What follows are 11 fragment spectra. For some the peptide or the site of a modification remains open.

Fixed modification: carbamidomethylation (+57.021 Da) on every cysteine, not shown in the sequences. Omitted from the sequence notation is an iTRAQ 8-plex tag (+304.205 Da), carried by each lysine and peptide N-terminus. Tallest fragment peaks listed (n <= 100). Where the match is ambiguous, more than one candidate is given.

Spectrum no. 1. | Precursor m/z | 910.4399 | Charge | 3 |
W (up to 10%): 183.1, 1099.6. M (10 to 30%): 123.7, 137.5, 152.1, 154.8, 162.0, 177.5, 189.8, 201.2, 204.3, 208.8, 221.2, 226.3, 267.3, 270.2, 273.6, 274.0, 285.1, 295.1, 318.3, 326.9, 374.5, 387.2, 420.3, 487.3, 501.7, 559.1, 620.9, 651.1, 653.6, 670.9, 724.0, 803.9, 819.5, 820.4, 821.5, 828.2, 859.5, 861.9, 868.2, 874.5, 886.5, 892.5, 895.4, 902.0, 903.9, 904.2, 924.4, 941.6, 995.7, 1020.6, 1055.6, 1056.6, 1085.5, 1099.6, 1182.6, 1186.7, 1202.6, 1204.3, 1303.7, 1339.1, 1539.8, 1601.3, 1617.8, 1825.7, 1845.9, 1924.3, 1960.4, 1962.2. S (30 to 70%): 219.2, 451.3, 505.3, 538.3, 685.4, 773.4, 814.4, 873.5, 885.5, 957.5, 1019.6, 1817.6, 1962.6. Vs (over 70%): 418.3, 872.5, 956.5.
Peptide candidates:
  GLT(ph)HYVECGIQMAEAFSK [fairly high]
  GLTHY(ph)VECGIQMAEAFSK [very low]
Same sequence; the site is what is uncertain.
Marked peaks, taking the likeliest candidate: 451.3 y1, 226.3 y1++, 538.3 y2, 685.4 y3, 885.5 y5, 773.4 y11++, 1055.6 b6, 1303.7 b9-H3PO4, 956.5 y6 or b5, 886.5 y5 isotope, 1056.6 b6 isotope

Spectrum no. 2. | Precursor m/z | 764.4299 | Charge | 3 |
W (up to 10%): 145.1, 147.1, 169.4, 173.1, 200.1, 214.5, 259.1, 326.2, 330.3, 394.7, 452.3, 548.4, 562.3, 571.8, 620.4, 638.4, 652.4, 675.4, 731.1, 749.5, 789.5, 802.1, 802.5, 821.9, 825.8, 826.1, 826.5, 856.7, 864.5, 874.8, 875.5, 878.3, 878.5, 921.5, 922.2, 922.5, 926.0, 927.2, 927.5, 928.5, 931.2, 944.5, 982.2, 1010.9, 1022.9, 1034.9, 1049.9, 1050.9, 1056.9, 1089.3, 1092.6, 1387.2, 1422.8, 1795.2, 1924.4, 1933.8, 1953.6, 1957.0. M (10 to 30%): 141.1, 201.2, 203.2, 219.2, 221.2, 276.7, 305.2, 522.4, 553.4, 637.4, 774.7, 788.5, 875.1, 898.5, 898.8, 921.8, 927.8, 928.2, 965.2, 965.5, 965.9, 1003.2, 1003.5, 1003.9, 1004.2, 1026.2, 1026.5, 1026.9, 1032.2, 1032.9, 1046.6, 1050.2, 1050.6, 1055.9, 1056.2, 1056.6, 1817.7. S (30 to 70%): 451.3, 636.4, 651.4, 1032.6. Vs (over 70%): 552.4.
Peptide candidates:
  HKSLS(ph)QREDAK [medium]
  HKS(ph)LSQREDAK [very low]
Same sequence; the site is what is uncertain.
Marked peaks, taking the likeliest candidate: 451.3 y1, 522.4 y2, 922.5 y5, 1050.6 y6, 926.0 y10++, 874.8 b2, 552.4 b8+++, 620.4 y3-NH3, 749.5 y4-NH3, 1032.6 y6-H2O, 856.7 b2-H2O, 944.5 b3-NH3, 1056.6 b4-H2O, 636.4 b6-H3PO4++, 452.3 y1 isotope

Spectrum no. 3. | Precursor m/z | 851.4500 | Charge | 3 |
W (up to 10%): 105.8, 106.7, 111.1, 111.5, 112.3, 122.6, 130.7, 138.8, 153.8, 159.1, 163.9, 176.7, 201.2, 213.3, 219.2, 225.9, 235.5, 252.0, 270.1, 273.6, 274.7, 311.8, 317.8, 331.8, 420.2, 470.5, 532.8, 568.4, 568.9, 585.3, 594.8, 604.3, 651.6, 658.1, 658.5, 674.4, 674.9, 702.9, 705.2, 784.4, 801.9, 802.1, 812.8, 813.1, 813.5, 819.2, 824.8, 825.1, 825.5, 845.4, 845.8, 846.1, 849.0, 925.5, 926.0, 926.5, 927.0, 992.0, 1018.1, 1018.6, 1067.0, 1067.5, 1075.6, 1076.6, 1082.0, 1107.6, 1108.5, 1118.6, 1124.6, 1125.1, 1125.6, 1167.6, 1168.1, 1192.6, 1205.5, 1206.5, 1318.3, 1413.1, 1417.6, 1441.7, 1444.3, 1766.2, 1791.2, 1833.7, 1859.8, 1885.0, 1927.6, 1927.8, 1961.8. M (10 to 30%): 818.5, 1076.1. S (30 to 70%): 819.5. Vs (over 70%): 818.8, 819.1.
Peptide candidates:
  DHSKEIS(ph)QSKDASQ [medium]
  DHSKEISQS(ph)KDASQ [very low]
Same sequence; the site is what is uncertain.
Marked peaks, taking the likeliest candidate: 1067.5 y7, 674.4 y9++, 1205.5 b5, 1124.6 b11++, 568.9 y8-H3PO4++, 801.9 b9-H3PO4++, 1076.1 b11-H3PO4++, 818.8 p-H3PO4+++, 845.8 p-H2O+++

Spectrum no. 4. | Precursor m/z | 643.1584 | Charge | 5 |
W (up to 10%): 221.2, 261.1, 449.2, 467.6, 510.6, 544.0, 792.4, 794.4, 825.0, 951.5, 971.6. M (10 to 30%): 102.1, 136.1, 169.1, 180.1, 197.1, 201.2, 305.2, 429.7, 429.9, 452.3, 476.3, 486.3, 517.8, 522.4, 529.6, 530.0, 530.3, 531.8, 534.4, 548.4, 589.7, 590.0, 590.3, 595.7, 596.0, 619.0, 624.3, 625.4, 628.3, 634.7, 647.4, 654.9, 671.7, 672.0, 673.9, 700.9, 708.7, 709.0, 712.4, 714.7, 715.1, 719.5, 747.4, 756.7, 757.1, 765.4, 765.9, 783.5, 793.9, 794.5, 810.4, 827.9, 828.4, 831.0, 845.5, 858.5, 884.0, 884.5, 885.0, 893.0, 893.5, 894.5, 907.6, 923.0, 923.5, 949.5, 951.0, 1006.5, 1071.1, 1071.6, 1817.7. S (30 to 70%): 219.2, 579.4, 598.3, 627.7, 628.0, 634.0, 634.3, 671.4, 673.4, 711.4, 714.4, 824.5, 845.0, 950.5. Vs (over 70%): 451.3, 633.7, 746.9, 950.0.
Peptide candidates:
  T(ph)PQVFDELKLMGTPRVLM(ox)K [fairly high]
  T(ph)PQVFDELKLM(ox)GTPRVLMK [very low]
Same sequence; the site is what is uncertain.
Marked peaks, taking the likeliest candidate: 451.3 y1, 598.3 y2, 711.4 y3, 950.0 y11++, 633.7 y11+++, 671.4 y12+++, 714.4 y13+++, 486.3 b1, 825.0 b9-H3PO4++, 792.4 b4-H2O or y4-H2O, 810.4 b4 or y4, 452.3 y1 isotope

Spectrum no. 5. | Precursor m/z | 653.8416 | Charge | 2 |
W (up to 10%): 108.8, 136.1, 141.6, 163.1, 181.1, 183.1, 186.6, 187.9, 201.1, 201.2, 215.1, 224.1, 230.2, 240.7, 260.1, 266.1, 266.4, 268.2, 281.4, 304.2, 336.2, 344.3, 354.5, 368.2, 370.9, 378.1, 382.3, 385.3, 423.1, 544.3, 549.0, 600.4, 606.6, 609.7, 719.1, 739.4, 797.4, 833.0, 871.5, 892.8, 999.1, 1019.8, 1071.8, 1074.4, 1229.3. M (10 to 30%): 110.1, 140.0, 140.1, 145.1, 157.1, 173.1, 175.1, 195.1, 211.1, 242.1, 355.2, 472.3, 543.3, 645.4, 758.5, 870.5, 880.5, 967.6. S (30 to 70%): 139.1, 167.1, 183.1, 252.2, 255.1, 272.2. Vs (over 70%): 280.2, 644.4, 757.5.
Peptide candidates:
  IMNTACHR [fairly high]
Marked peaks: 175.1 y1, 472.3 y3, 543.3 y4, 272.2 y4++, 644.4 y5, 157.1 y1-H2O, 967.6 a6, 110.1 immonium H, 544.3 y4 isotope

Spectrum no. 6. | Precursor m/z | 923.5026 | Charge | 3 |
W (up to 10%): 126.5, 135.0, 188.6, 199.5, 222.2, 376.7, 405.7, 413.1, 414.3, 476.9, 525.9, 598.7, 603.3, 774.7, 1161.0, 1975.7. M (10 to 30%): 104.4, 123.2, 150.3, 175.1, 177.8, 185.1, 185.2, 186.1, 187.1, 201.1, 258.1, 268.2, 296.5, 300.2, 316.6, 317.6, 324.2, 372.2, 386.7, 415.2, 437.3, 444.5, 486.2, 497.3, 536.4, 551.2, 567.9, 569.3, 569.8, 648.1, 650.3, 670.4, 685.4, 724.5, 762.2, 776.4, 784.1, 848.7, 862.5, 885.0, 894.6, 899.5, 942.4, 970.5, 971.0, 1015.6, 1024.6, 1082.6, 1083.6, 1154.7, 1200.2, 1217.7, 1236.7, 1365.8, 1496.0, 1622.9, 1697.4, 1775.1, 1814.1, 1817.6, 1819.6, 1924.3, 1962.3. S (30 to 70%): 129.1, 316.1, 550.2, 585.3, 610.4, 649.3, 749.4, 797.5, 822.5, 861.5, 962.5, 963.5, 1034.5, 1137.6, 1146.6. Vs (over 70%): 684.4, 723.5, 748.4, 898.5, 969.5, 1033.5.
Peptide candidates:
  ANY(ph)TEKRALATEMVTIIR [medium]
  ANYT(ph)EKRALATEMVTIIR [very low]
Same sequence; the site is what is uncertain.
Marked peaks, taking the likeliest candidate: 175.1 y1, 201.1 y3++, 861.5 y7, 962.5 y8, 1033.5 y9, 1146.6 y10, 1217.7 y11, 776.4 b7++, 1622.9 b8, 723.5 b13+++, 1015.6 y9-H2O, 862.5 y7 isotope, 963.5 y8 isotope, 1034.5 y9 isotope

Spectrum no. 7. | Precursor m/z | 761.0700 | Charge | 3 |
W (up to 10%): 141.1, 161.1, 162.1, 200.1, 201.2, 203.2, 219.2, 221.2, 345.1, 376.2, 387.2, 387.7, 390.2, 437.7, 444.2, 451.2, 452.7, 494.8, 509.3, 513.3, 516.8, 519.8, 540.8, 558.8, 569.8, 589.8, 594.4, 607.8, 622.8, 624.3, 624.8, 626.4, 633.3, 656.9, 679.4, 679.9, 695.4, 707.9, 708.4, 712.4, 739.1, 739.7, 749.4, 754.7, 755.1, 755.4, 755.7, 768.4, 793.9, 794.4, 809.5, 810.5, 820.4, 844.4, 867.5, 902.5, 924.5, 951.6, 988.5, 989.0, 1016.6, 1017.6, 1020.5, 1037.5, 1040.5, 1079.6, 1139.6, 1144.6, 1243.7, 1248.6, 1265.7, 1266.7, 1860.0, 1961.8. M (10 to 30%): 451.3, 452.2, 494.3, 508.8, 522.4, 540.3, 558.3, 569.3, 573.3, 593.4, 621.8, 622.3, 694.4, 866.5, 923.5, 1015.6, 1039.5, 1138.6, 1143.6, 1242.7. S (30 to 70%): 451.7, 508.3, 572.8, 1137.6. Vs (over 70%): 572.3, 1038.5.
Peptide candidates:
  LT(ph)AMTLEVDCRVGK [fairly high]
  LTAMT(ph)LEVDCRVGK [very low]
Same sequence; the site is what is uncertain.
Marked peaks, taking the likeliest candidate: 451.3 y1, 508.3 y2, 923.5 y5, 1038.5 y6, 519.8 y6++, 1137.6 y7, 569.3 y7++, 494.3 y10+++, 902.5 b5, 451.7 b5++, 1015.6 b6, 572.8 b7++, 622.3 b8++, 679.9 b9++, 1020.5 y6-H2O, 1248.6 y8-H2O, 624.8 y8-H2O++, 572.3 b3-H3PO4, 755.1 p-H2O+++, 924.5 y5 isotope, 1016.6 b6 isotope, 1039.5 y6 isotope, 1138.6 y7 isotope

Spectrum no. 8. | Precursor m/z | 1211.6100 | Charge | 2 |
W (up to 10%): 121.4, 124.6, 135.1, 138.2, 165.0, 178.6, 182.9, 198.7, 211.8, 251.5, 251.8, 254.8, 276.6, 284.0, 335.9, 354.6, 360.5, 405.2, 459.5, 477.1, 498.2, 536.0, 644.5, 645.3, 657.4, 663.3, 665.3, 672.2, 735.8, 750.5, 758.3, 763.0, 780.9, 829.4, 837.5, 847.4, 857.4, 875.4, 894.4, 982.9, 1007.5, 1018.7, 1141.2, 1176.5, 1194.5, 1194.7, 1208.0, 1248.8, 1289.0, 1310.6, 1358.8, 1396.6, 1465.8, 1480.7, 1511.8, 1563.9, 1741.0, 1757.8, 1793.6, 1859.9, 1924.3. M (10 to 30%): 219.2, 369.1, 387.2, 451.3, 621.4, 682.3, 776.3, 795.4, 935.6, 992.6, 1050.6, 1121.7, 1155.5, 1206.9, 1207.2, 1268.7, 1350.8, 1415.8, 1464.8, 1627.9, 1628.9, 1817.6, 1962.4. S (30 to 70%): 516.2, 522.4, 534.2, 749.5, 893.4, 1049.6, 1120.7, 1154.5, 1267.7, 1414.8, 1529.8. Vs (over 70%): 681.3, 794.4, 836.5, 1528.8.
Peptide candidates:
  RKRS(ph)RSS(ph)DDDK [low]
  RKRSRS(ph)S(ph)DDDK [very low]
  RKRS(ph)RS(ph)SDDDK [very low]
Same sequence; the site is what is uncertain.
Marked peaks, taking the likeliest candidate: 451.3 y1, 681.3 y3, 893.4 b2, 1049.6 b3, 663.3 y3-H2O, 875.4 b2-H2O, 1528.8 b7-H3PO4, 682.3 y3 isotope, 894.4 b2 isotope, 1050.6 b3 isotope, 1529.8 b7-H3PO4 isotope

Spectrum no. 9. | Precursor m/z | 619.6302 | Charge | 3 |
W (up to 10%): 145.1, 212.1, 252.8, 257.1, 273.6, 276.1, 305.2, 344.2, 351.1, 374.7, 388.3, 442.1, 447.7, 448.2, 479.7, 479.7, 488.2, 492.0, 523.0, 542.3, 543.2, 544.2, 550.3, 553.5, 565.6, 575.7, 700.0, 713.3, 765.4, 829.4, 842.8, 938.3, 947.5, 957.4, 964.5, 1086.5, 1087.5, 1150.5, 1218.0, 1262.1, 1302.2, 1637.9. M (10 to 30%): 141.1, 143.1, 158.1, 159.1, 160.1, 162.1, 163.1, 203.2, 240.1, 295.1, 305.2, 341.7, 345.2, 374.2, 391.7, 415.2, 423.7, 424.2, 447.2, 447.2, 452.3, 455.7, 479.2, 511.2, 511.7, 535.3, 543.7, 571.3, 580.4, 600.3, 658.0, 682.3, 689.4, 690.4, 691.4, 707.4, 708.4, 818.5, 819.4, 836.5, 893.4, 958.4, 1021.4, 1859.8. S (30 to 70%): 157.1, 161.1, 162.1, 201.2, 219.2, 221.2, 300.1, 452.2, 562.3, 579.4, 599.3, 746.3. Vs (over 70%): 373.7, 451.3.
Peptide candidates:
  S(ph)HGARAM(ox)GT(ph)GK [fairly high]
Marked peaks: 451.3 y1, 689.4 y3, 345.2 y3++, 746.3 y4, 373.7 y4++, 305.2 b2++, 511.2 b2-H3PO4, 447.2 y5++ or b5++, 575.7 b8-H2O++ or y9-H3PO4++, 893.4 y5 or b5, 964.5 y6 or b6

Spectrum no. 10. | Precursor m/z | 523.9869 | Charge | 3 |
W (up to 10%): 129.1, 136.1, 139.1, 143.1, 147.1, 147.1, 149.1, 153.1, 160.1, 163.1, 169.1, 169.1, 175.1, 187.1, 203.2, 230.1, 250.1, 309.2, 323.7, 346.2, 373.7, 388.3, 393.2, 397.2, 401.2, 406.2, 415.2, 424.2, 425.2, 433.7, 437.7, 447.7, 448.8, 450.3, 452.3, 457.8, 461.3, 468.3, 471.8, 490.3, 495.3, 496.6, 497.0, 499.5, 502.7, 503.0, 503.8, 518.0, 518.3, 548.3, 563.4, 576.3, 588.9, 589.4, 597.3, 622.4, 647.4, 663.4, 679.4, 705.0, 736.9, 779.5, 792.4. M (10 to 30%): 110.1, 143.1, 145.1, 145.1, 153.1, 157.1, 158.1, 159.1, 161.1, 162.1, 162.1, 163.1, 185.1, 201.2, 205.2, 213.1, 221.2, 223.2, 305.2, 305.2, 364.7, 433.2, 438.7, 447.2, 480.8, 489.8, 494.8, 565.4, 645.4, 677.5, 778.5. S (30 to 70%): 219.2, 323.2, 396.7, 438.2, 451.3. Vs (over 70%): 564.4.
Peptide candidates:
  VTSLSTLP(ox)K [fairly high]
Marked peaks: 451.3 y1, 564.4 y2, 677.5 y3, 778.5 y4, 489.8 y6++, 792.4 b5, 396.7 b5++, 447.2 b6++, 438.2 b6-H2O++, 433.2 y5++ or y1-H2O, 452.3 y1 isotope, 565.4 y2 isotope, 779.5 y4 isotope

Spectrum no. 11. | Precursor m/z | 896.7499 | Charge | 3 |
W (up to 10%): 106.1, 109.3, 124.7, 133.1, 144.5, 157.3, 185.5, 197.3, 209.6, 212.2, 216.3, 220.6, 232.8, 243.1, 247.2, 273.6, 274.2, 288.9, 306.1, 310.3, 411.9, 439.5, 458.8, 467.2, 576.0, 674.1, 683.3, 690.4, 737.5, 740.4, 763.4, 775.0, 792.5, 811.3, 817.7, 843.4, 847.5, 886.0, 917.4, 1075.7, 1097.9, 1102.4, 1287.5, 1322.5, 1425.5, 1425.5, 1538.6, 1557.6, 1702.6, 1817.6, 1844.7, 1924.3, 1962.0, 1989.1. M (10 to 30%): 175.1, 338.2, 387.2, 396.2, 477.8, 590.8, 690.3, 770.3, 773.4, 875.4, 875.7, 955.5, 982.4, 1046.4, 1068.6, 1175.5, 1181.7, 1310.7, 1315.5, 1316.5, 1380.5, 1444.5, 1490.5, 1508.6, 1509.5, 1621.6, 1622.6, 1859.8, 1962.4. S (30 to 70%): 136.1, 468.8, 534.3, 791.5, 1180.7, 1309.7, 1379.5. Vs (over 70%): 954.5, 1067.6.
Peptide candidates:
  DLEWFDAPTEP(ox)P(ox)T(ph)FSARHR [medium]
  DLEWFDAPTEP(ox)P(ox)TFS(ph)ARHR [very low]
  DLEWFDAP(ox)TEPP(ox)T(ph)FSARHR [very low]
Same sequence; the site is what is uncertain.
Marked peaks, taking the likeliest candidate: 175.1 y1, 468.8 y3, 773.4 y6, 387.2 y6++, 954.5 y7, 477.8 y7++, 1067.6 y8, 534.3 y8++, 1180.7 y9, 590.8 y9++, 1309.7 y10, 847.5 y14++, 1379.5 b9, 690.3 b9++, 1621.6 b11, 811.3 b11++, 1075.7 b15++, 955.5 y7 isotope, 1068.6 y8 isotope, 1310.7 y10 isotope, 1380.5 b9 isotope, 1622.6 b11 isotope

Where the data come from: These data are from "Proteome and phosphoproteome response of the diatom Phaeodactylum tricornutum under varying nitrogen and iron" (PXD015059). The sample under study is from Phaeodactylum tricornutum. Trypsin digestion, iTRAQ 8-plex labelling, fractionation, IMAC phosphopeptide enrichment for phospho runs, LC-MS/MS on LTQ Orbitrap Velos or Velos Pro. Data were collected on LTQ Orbitrap Velos. Fragment m/z values are accurate only to about 0.5.